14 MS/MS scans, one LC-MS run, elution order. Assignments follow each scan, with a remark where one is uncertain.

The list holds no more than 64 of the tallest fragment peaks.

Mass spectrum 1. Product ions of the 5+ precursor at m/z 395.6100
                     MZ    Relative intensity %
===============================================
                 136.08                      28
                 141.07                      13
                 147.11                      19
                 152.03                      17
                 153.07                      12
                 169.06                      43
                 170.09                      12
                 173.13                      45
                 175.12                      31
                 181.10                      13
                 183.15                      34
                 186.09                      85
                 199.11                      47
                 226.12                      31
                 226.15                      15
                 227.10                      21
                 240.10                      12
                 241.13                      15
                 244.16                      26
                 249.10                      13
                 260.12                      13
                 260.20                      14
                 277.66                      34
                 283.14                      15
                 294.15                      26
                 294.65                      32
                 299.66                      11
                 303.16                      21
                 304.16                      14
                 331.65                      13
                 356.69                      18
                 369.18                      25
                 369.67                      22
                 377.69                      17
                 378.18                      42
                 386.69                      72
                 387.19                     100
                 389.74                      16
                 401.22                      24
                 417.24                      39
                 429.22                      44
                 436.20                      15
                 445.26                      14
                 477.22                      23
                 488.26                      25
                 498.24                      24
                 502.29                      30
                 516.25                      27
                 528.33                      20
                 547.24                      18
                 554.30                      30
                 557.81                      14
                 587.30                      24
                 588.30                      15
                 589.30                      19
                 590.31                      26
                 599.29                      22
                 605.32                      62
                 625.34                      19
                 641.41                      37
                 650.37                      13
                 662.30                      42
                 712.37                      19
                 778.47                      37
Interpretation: SR[+14.0157]GGGSTQPEPQHLRPQK
Reliability: 0.35
Measured neutral mass: 1973.014 Da
Assigned peaks:
147.11  y_1
241.13  b_2-NH3
389.74  y_6^2
401.22  a_5
429.22  b_5
445.26  y_7-NH3^2
477.22  b_10-H2O^2
488.26  a_6
498.24  b_6-H2O
502.29  y_8^2
516.25  b_6
528.33  y_4
557.81  y_9-H2O^2
599.29  b_7-H2O
641.41  y_5
778.47  y_6

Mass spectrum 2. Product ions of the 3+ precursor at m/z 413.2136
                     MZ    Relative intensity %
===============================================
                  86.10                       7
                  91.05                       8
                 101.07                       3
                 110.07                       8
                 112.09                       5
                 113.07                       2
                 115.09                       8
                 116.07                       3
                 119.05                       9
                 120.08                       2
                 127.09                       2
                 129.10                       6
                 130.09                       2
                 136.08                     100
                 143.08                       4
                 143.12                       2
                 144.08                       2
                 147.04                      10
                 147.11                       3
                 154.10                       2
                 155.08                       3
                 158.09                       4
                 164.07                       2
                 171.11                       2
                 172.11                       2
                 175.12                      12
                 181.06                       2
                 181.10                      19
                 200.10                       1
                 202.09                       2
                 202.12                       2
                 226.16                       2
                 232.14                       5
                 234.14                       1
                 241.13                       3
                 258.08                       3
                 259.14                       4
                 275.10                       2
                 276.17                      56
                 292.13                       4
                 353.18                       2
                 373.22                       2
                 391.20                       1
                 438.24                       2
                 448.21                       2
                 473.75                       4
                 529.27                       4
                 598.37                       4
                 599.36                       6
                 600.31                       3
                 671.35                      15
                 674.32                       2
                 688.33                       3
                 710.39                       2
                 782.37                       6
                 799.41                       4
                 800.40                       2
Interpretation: YQAAVSR[+14.0157]GDTR
Reliability: 0.85
Molecular formula: C51H84N18O18; Calculated mass: 1236.6211 Da; Mass error: -1.7 ppm; Measured neutral mass: 1236.619 Da
Assigned peaks:
101.07  Q immonium
112.09  R-NH3 immonium
115.09  AA-CO internal
136.08  Y immonium
143.08  AA internal
143.12  AV-CO internal
158.09  y_1-NH3
171.11  AV internal
172.11  QA-CO internal
175.12  y_1
200.10  QA internal
259.14  y_2-NH3
275.10  b_2-NH3
276.17  y_2
292.13  b_2
353.18  y_6^2
438.24  y_8^2
448.21  y_4
473.75  y_9^2
529.27  y_10-NH3^2
688.33  y_6-NH3

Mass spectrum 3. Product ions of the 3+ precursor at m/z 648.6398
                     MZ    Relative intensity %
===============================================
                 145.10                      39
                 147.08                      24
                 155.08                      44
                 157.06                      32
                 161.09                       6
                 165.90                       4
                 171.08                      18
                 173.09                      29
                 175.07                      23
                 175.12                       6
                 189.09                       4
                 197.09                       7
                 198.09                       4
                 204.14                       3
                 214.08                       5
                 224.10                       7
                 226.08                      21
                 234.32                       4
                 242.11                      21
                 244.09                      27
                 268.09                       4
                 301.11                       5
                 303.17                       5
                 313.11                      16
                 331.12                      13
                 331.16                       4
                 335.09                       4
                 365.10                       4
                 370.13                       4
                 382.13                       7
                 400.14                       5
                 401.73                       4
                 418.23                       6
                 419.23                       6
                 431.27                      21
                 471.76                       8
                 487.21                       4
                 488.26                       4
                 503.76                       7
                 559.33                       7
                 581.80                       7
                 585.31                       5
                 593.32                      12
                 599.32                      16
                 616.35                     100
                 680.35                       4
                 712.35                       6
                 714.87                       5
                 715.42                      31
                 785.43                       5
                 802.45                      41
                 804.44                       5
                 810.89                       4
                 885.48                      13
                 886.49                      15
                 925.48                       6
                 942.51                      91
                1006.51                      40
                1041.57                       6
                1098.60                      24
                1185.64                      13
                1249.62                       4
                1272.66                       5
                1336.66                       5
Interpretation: ATSSSSSSSGVGM[+15.9949]SVGQGR[+14.0157]GK
Reliability: 0.85
Molecular formula: C74H130N26O33S; Calculated mass: 1942.9014 Da; Mass error: -2.0 ppm; Measured neutral mass: 1942.898 Da
Assigned peaks:
145.10  a_2
147.08  SS-CO internal
155.08  b_2-H2O
157.06  SS-H2O internal
161.09  TS-CO internal
171.08  TS-H2O internal
173.09  b_2
175.07  SS internal
189.09  TS internal
204.14  y_2
242.11  b_3-H2O
331.16  SSGV internal
401.73  y_8^2
431.27  y_4
471.76  y_10-CH4SO^2
503.76  y_10^2
559.33  y_5
581.80  y_12^2
599.32  y_6-NH3
616.35  y_6
680.35  y_15-CH4SO^2
712.35  y_15^2
715.42  y_7
785.43  y_8-NH3
802.45  y_8
942.51  y_10-CH4SO
1006.51  y_10
1041.57  y_11-CH4SO
1098.60  y_12-CH4SO
1185.64  y_13-CH4SO
1249.62  y_13
1272.66  y_14-CH4SO
1336.66  y_14

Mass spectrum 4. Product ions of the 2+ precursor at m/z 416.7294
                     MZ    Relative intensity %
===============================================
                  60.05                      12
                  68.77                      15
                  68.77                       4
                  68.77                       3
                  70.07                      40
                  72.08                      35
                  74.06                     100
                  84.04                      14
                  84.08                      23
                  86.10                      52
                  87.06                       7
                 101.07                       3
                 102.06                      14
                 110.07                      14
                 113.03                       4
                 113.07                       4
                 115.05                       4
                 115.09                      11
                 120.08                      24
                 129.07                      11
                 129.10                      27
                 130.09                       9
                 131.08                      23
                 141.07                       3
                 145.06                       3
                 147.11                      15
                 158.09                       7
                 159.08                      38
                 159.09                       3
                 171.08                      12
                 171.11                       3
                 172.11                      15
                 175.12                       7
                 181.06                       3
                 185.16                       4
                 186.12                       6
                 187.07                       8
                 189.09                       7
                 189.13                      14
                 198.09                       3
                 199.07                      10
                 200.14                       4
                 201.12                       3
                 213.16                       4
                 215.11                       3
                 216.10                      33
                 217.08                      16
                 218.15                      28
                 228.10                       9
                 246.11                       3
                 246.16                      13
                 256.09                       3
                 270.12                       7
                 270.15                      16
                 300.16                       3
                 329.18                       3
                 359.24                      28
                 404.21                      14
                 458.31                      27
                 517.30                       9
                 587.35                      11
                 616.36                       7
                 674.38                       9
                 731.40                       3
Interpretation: TGSEVIGR[+14.0157]
Reliability: 0.85
Molecular formula: C34H61N11O13; Calculated mass: 831.4450 Da; Mass error: -0.9 ppm; Measured neutral mass: 831.444 Da
Assigned peaks:
60.05  S immonium
72.08  V immonium
74.06  a_1
84.04  E-H2O immonium
86.10  L/I immonium
102.06  E immonium
131.08  a_2
141.07  b_2-H2O
145.06  GS internal
159.08  b_2
171.11  IG internal
172.11  y_1-NH3
185.16  VI-CO internal
189.09  SE-CO internal
189.13  y_1
199.07  SE-H2O internal
213.16  VI internal
217.08  SE internal
228.10  b_3-H2O
246.11  b_3
246.16  y_2
329.18  y_6-NH3^2
359.24  y_3
458.31  y_4
587.35  y_5
674.38  y_6

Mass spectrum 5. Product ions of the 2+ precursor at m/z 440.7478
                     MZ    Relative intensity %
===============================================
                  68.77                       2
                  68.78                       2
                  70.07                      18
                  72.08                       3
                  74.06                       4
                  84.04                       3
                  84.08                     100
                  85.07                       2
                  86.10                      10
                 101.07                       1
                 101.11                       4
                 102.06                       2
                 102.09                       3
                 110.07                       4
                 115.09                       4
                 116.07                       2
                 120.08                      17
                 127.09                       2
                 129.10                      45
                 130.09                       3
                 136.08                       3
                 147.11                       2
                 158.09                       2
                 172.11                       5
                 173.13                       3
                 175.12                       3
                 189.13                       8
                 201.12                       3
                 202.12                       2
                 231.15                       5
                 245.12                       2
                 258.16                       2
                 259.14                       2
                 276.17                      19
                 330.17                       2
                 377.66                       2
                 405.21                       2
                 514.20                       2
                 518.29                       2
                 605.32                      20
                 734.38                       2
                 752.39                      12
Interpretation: KFSLE[+14.0157]SR
Reliability: 0.65
Alternative assignments: KFSLESR[+14.0157] (0.20)
Measured neutral mass: 879.481 Da
Assigned peaks, assuming the first:
84.08  K-NH3 immonium
86.10  L/I immonium
101.11  a_1
120.08  F immonium
158.09  y_1-NH3
175.12  y_1
245.12  y_2-NH3
258.16  b_2-H2O
259.14  b_2-NH3
405.21  y_3
518.29  y_4
605.32  y_5
734.38  y_6-H2O
752.39  y_6

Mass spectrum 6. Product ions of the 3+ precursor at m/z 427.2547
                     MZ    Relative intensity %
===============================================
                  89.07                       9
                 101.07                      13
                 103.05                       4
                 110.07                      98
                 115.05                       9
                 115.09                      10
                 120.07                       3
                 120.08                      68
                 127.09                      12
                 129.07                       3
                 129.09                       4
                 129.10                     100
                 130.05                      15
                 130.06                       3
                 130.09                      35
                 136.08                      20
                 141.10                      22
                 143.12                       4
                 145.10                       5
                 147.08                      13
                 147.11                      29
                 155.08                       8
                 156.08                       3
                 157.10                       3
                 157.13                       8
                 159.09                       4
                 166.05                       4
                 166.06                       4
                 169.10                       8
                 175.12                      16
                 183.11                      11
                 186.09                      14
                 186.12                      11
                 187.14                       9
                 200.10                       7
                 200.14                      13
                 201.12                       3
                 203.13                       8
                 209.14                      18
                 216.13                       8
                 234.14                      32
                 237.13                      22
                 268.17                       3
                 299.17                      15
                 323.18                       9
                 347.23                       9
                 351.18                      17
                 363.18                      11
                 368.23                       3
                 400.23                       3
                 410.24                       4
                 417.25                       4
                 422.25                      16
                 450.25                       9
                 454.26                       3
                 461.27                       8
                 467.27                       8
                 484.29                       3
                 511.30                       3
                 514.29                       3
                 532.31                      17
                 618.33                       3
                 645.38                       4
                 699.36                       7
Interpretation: none found
Measured neutral mass: 1278.742 Da

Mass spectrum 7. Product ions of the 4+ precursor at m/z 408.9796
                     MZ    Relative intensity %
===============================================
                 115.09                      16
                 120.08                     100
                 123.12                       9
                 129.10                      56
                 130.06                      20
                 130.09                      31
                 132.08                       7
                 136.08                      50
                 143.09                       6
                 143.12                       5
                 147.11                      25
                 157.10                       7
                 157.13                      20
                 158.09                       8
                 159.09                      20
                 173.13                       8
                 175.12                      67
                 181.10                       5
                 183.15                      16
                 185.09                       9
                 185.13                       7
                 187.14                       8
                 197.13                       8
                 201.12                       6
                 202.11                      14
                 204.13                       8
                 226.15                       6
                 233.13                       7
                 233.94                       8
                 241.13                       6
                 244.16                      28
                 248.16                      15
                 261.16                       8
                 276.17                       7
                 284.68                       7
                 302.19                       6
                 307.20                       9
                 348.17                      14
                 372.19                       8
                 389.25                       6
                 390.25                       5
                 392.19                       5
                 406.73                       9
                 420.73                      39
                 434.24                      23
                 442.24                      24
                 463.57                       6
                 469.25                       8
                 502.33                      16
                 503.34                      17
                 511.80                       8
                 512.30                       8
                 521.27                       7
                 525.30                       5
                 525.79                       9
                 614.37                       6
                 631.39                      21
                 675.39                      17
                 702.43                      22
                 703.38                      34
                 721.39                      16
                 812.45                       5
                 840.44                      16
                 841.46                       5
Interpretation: SR[+14.0157]GFAGLHPIPPQGGK
Reliability: 0.85
Molecular formula: C74H117N23O19; Calculated mass: 1631.8896 Da; Mass error: -0.2 ppm; Measured neutral mass: 1631.889 Da
Assigned peaks:
120.08  F immonium
129.10  y_1-H2O
130.09  y_1-NH3
147.11  y_1
158.09  b_3^2
204.13  y_2
241.13  b_2-NH3
261.16  y_3
372.19  y_4-NH3
420.73  b_8^2
469.25  b_9^2
525.79  b_10^2
675.39  a_7
703.38  b_7
812.45  a_8
840.44  b_8

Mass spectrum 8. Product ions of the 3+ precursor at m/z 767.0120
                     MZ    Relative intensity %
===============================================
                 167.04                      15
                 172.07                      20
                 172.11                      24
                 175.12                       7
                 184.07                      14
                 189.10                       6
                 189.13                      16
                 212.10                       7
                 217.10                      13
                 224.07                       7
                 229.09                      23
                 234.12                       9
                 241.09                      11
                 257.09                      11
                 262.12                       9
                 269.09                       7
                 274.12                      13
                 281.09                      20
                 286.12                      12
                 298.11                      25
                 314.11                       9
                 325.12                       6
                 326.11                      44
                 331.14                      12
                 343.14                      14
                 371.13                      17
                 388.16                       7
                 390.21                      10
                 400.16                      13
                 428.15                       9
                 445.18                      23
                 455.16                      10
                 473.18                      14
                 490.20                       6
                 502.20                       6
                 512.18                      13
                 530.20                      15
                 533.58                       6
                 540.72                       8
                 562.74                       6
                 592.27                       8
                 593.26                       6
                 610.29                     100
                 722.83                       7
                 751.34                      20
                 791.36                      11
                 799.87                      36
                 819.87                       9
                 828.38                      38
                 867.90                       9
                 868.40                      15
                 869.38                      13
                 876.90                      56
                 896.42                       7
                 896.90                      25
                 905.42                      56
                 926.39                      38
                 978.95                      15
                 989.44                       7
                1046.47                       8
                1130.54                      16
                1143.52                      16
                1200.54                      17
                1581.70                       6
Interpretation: GGGGNFGPGPGSNFR[+14.0157]GGSDGYGSGR[+14.0157]
Reliability: 0.85
Molecular formula: C96H139N33O34; Calculated mass: 2298.0162 Da; Mass error: -0.9 ppm; Measured neutral mass: 2298.014 Da
Assigned peaks:
172.07  b_3
172.11  y_1-NH3
189.13  y_1
212.10  GPG internal
229.09  b_4
234.12  NF-CO internal
262.12  NF internal
286.12  GGGN internal
325.12  b_5-H2O
326.11  b_5-NH3
343.14  b_5
390.21  y_4
473.18  b_6-NH3
490.20  b_6
530.20  b_7-NH3
593.26  y_6-NH3
610.29  y_6
722.83  y_14^2
751.34  y_15^2
791.36  y_16-NH3^2
799.87  y_16^2
819.87  y_17-NH3^2
828.38  y_17^2
867.90  y_18-H2O^2
868.40  y_18-NH3^2
869.38  y_9
876.90  y_18^2
896.90  y_19-NH3^2
905.42  y_19^2
926.39  y_10
978.95  y_20^2
1581.70  y_16-NH3

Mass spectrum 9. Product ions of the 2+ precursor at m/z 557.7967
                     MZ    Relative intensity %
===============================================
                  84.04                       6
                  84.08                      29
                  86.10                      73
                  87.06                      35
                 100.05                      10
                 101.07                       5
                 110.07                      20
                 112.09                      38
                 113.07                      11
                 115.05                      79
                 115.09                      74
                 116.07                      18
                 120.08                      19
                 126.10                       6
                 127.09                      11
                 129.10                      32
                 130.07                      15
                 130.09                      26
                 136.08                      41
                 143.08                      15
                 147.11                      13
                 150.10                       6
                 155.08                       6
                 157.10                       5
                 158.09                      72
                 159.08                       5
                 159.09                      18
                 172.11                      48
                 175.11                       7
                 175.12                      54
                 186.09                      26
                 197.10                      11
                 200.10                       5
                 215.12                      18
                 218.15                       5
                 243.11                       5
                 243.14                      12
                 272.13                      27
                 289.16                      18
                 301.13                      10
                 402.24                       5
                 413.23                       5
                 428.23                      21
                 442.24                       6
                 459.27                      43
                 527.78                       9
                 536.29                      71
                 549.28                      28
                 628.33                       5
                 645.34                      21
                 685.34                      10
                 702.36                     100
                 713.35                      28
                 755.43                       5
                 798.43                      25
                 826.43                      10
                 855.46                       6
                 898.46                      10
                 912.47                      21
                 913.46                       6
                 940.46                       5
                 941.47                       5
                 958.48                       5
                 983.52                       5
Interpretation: [+57.0215]-AAGRGWGLGGR
Reliability: 0.75
Measured neutral mass: 1113.579 Da
Assigned peaks:
86.10  L/I immonium
87.06  GG-CO internal
101.07  a_1
112.09  R-NH3 immonium
115.05  GG internal
158.09  y_1-NH3
159.09  W immonium
172.11  a_2
175.12  y_1
200.10  b_2
215.12  y_2-NH3
272.13  y_3-NH3
289.16  y_3
301.13  GWG internal
402.24  y_4
413.23  b_4
442.24  y_5-NH3
459.27  y_5
549.28  p-NH3^2
645.34  y_6
685.34  y_7-NH3
702.36  y_7
713.35  b_7
798.43  a_8
826.43  b_8
898.46  y_9-NH3
940.46  b_10
941.47  b_10+i

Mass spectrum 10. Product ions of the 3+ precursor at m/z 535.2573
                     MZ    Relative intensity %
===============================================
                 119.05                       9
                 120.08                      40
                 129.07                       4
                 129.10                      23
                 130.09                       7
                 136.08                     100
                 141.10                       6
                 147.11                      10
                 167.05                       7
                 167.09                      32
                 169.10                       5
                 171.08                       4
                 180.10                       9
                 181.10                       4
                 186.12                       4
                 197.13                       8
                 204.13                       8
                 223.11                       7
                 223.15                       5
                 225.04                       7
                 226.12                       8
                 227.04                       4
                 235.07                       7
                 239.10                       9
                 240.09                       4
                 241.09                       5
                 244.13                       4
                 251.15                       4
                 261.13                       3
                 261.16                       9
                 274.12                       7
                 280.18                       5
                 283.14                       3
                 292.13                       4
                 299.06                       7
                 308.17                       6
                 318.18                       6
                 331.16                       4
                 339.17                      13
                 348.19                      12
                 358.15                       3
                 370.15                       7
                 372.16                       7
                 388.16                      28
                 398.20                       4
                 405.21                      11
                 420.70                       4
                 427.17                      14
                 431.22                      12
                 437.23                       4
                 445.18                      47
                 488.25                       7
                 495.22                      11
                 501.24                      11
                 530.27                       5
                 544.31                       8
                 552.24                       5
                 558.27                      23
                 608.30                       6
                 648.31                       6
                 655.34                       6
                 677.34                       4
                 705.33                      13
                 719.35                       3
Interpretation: SYH[+57.0215]IFYQIM[+15.9949]SNK
Reliability: 0.45
Alternative assignments: [+57.0215]-SYHIFYQIM[+15.9949]SNK (0.30)
Measured neutral mass: 1602.750 Da
Assigned peaks, assuming the first:
120.08  F immonium
129.10  y_1-H2O
130.09  y_1-NH3
136.08  Y immonium
147.11  y_1
223.11  a_2
235.07  M[+15.9949]S internal
244.13  y_2-NH3
261.16  y_2
280.18  H[+57.0215]I-CO internal
292.13  YQ internal
308.17  H[+57.0215]I internal
331.16  y_3-NH3
348.19  y_3
358.15  YH[+57.0215] internal
427.17  b_3-H2O
431.22  y_4-CH4SO
445.18  b_3
495.22  y_4
530.27  a_4
544.31  y_5-CH4SO
552.24  YQIM[+15.9949] internal
558.27  b_4
608.30  y_5
677.34  y_10^2
705.33  b_5

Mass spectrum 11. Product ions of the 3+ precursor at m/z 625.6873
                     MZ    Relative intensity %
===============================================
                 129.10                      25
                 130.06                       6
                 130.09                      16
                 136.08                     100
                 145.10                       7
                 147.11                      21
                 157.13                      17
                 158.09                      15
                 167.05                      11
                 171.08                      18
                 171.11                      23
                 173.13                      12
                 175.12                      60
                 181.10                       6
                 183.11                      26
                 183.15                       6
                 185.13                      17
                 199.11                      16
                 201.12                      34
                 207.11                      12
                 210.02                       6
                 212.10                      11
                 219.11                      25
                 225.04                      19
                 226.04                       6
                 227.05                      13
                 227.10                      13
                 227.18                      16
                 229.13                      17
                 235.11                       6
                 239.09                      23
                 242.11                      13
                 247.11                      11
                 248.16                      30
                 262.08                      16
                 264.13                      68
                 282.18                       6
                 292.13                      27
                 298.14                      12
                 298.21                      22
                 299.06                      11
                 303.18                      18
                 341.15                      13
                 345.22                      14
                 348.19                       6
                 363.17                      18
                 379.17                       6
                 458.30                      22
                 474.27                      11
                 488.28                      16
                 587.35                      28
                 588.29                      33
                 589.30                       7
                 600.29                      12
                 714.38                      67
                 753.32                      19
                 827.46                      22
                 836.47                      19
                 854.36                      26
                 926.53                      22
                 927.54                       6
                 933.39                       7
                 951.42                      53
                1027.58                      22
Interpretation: [+57.0215]-AYAILLVTHGPSHPITK
Reliability: 0.35
Measured neutral mass: 1874.040 Da
Assigned peaks:
129.10  y_1-H2O
130.09  y_1-NH3
136.08  Y immonium
147.11  y_1
242.11  GPS internal
248.16  y_2
264.13  a_2
292.13  b_2
298.21  AIL internal
348.19  YAI internal
363.17  b_3
458.30  y_4
836.47  y_8

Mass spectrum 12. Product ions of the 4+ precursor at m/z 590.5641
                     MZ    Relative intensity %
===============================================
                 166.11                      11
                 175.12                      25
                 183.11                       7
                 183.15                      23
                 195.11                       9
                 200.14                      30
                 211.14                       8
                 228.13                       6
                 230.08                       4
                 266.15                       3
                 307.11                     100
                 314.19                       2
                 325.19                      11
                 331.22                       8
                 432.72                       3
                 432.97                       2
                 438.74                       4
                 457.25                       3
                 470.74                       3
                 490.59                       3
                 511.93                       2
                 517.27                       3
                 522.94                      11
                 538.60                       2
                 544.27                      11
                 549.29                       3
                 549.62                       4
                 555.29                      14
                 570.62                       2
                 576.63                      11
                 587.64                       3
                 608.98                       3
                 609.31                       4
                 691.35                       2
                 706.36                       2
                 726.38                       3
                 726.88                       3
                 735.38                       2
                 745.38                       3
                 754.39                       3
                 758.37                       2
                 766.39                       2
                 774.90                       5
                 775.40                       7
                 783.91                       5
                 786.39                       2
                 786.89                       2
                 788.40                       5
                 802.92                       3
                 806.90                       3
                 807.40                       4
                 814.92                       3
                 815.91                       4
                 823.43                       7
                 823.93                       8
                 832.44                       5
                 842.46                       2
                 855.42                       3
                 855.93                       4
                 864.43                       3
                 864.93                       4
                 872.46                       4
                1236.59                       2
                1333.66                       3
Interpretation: no reliable match
Measured neutral mass: 2358.227 Da

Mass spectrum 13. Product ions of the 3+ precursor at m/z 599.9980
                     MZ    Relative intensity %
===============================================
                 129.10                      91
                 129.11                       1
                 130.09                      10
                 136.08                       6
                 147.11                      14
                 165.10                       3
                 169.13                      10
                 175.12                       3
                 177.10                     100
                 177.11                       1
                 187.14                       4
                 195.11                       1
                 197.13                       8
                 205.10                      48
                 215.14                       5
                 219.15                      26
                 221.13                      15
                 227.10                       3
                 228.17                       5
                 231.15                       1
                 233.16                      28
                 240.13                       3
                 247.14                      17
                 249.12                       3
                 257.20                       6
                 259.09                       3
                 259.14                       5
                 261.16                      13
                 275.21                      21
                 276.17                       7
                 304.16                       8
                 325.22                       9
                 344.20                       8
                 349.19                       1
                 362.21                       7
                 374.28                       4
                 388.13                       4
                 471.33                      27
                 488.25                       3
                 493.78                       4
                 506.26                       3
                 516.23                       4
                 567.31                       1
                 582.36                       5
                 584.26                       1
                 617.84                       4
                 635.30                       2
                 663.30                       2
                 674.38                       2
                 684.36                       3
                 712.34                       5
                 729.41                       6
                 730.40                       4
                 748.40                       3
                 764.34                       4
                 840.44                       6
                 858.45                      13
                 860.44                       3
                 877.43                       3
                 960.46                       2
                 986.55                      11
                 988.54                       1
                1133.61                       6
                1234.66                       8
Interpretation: GFVFITFKEED[+14.0157]PVKK
Reliability: 0.80
Alternative assignments: GFVFITFKEE[+14.0157]DPVKK (0.10)
Measured neutral mass: 1796.972 Da
Assigned peaks, assuming the first:
129.10  y_1-H2O
130.09  y_1-NH3
147.11  y_1
169.13  PV-CO internal
177.10  a_2
187.14  IT-CO internal
197.13  PV internal
205.10  b_2
215.14  IT internal
219.15  FV-CO internal
221.13  TF-CO internal
227.10  D[+14.0157]P internal
228.17  VK internal
233.16  FI-CO internal
247.14  FV internal
249.12  TF internal
257.20  y_2-H2O
259.09  EE internal
261.16  FI internal
275.21  y_2
276.17  a_3
304.16  b_3
325.22  PVK internal
344.20  FIT-H2O internal
362.21  FIT internal
374.28  y_3
388.13  EED[+14.0157] internal
471.33  y_4
493.78  y_8^2
506.26  TFKE internal
516.23  KEED[+14.0157] internal
567.31  y_9^2
582.36  y_5-H2O
617.84  y_10^2
674.38  y_11^2
729.41  y_6
840.44  y_7-H2O
858.45  y_7
986.55  y_8
1133.61  y_9
1234.66  y_10

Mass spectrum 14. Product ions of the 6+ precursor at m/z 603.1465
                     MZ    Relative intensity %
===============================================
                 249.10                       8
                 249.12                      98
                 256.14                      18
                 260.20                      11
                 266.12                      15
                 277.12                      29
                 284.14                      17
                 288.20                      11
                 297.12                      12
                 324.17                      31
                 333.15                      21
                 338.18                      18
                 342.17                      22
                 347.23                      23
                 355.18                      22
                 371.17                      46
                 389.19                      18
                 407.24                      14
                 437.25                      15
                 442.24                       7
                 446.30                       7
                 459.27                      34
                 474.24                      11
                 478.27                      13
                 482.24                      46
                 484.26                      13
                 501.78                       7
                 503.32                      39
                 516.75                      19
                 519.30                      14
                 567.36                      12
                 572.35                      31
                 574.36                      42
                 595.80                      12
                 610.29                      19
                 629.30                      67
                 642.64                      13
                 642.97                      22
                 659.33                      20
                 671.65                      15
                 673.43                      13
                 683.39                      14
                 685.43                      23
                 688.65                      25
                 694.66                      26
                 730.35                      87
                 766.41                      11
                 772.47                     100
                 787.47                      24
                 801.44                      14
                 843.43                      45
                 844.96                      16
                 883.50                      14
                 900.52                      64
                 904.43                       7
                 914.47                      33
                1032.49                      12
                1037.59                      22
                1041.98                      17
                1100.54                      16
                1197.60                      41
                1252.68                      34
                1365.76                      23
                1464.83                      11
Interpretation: LGVHALSC[+57.0215]HGWVLGEHGDSSVPVWSGVNVAGVSLK with an M+3 precursor
Reliability: 0.90
Molecular formula: C161H248N46O47S; Calculated mass: 3609.8151 Da; Measured neutral mass: 3612.835 Da (M+3 peak)
Assigned peaks:
260.20  y_2
347.23  y_3
407.24  b_4
446.30  y_4
478.27  b_5
503.32  y_5
516.75  b_10^2
574.36  y_6
642.64  b_18^3
642.97  b_18^3+i
659.33  b_12^2
671.65  b_19^3
673.43  y_7
787.47  y_8
1032.49  b_10

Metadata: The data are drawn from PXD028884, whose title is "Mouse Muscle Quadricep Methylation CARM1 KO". The sample was obtained from Mus musculus. The study asks how loss of the arginine methyltransferase CARM1 in skeletal muscle changes the protein arginine methylome. Quadriceps muscle from mice with a muscle-specific CARM1 knockout and from controls was digested, and methyl peptides were enriched by high pH strong cation exchange and by immunoaffinity purification for monomethyl, asymmetric dimethyl and symmetric dimethyl arginine. Recorded for this sample: material: quadriceps muscle; genotype: CARM1 muscle knockout; extract: monomethyl arginine immunoaffinity enrichment. The digestion used trypsin. Measured on Q Exactive HF (HCD).